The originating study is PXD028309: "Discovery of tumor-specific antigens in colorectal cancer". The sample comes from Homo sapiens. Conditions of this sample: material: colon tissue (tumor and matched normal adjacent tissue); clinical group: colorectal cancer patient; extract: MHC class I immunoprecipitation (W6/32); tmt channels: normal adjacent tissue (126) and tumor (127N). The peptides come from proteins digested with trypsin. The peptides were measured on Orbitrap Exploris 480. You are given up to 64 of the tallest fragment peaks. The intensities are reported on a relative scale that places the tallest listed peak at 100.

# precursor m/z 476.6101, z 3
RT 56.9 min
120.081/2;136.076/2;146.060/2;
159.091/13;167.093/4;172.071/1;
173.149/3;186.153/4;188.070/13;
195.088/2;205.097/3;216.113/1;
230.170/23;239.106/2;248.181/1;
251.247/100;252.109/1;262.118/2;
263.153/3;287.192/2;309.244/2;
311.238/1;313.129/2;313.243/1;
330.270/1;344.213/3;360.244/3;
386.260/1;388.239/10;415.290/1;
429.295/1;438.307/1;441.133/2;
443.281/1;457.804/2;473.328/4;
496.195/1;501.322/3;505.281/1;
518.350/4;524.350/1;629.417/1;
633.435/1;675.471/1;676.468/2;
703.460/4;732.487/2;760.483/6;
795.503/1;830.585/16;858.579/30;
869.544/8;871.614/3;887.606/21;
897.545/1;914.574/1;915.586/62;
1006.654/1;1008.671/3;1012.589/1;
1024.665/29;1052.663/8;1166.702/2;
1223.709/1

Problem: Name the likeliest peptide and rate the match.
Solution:
- [TMT6plex]-GTLK[TMT6plex]GHNGW, 99%

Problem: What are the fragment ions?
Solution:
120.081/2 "?";136.076/2 "?";146.060/2 "?";
159.091/13 "imm W";167.093/4 "?";172.071/1 "?";
173.149/3 "?";186.153/4 "?";188.070/13 "?";
195.088/2 "?";205.097/3 "y(1)";216.113/1 "?";
230.170/23 "intact tag";239.106/2 "?";248.181/1 "?";
251.247/100 "?";252.109/1 "?";262.118/2 "y(2)";
263.153/3 "?";287.192/2 "b(1)";309.244/2 "?";
311.238/1 "?";313.129/2 "?";313.243/1 "?";
330.270/1 "?";344.213/3 "?";360.244/3 "a(2)";
386.260/1 "?";388.239/10 "b(2)";415.290/1 "?";
429.295/1 "?";438.307/1 "?";441.133/2 "?";
443.281/1 "?";457.804/2 "?";473.328/4 "a(3)";
496.195/1 "y(4)-17";501.322/3 "b(3)";505.281/1 "?";
518.350/4 "?";524.350/1 "?";629.417/1 "internal-TLK[TMT6plex]G";
633.435/1 "?";675.471/1 "?";676.468/2 "?";
703.460/4 "?";732.487/2 "?";760.483/6 "?";
795.503/1 "?";830.585/16 "a(4)";858.579/30 "b(4)";
869.544/8 "?";871.614/3 "?";887.606/21 "?";
897.545/1 "?";914.574/1 "?";915.586/62 "?";
1006.654/1 "?";1008.671/3 "?";1012.589/1 "?";
1024.665/29 "a(6)";1052.663/8 "b(6)";1166.702/2 "b(7)";
1223.709/1 "?"

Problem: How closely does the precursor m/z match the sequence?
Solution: Theoretical m/z 476.6102; mass error -0.1 ppm.

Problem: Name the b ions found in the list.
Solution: b1, b2, b3, b4, b6 and b7.

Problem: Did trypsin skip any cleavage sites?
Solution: Number missed: 1, directly after K4.